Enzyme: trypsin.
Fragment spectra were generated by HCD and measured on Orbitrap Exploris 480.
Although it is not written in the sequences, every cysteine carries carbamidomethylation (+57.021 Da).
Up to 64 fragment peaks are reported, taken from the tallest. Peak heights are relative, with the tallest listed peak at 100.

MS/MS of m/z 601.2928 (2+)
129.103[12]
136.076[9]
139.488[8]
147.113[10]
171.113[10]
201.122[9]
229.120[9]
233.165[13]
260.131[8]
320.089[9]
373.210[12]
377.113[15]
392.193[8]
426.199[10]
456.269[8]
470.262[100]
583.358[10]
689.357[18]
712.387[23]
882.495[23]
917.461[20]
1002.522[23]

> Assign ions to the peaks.
147.113 (y1 +K), 373.210 (y3 +PE), 470.262 (y4 +P), 712.387 (y6 +EI), 882.495 (y8 +GI), 320.089 (b3 +GDM[+15.9949]), 377.113 (b4 +G), 129.103 (y1-H2O), 426.199 (b5-CH4SO), 171.113 (int. GI)

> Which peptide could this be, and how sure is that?
GDM[+15.9949]GIEIPPEK (99%)